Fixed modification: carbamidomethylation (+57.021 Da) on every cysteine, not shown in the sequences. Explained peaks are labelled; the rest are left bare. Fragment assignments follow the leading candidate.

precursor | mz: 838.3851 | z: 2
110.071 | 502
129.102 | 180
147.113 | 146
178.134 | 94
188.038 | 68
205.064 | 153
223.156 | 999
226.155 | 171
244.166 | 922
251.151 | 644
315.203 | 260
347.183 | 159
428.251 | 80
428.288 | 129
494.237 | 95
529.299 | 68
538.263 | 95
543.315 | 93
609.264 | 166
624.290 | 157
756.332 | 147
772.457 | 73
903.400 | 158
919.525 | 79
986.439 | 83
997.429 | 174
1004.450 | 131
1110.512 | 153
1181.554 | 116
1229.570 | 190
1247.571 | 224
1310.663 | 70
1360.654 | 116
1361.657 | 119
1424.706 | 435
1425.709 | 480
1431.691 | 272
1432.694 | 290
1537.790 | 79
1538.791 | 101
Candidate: not identified
Observed mass: 1674.756 Da

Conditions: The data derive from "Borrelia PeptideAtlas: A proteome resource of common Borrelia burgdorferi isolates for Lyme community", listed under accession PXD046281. The sample originates from Borreliella burgdorferi. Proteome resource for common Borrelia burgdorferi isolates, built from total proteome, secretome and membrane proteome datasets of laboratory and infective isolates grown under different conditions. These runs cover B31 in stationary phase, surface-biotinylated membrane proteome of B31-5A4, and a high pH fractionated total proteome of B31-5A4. Experimental condition: run type: fraction series; strain: B31-5A4; extract: total proteome, high pH reversed-phase fractionation; fraction: fraction 2.